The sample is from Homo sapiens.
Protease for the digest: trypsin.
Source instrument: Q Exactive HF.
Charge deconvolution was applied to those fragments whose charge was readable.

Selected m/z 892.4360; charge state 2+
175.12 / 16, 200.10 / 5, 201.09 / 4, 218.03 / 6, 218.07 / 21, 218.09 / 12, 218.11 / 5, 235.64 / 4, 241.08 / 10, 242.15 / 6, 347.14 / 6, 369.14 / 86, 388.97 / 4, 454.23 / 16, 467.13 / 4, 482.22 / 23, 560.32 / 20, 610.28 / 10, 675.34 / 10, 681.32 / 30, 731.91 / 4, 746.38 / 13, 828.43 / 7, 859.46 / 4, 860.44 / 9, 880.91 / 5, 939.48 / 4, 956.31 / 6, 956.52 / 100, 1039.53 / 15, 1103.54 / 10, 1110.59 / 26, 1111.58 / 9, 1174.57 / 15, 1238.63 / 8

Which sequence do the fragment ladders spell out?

The 2+ precursor ion, m/z 892.4360, has neutral mass 1782.857 Da.

Take water plus a proton (19.018) as the start and read the y series from the C-terminus:
y1 175.12: +156.10 = R
y 560.32: +385.20 = a gap of unknown composition
y 675.34: +115.02 = D
y 746.38: +71.04 = A
y 859.46: +113.08 = L/I
y 956.52: +97.06 = P
y 1103.54: +147.02 = M(+15.99)
From the last y ion to the whole peptide (MH+): 680.32 = a gap of unknown composition

b series, read from the N-terminus, beginning at a proton (1.007):
b2 241.08: +240.07 = tentatively C + H, order unknown
b3 369.14: +128.06 = Q
b4 482.22: +113.08 = L/I
b5 610.28: +128.06 = Q
b6 681.32: +71.04 = A

Reading, N- to C-terminus: [gap 240.07]QLQAM[Oxidation]PLAD[gap 385.20]R (unresolved stretches are given as masses). L stands for leucine or isoleucine, which have the same mass.

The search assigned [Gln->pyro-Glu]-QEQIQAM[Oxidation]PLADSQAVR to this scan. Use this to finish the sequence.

240.07 Da is [Gln->pyro-Glu]-QE, whose residues add up to 240.075.
385.20 Da is SQAV, whose residues add up to 385.196.
The peptide's calculated mass is 1782.857 Da.

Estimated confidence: secure, 99%
Ions assigned: y1 175.12 | int QA 200.10 | b2 241.08 | int QI 242.15 | int QAM[Oxidation] 347.14 | b3 369.14 | a4 454.23 | b4 482.22 | y5 560.32 | b5 610.28 | y6 675.34 | b6 681.32 | y7 746.38 | y8 859.46 | precursor-CH4SO 2+ 860.44 | y9-NH3 939.48 | y9 956.52 | y10 1103.54 | y11-CH4SO 1110.59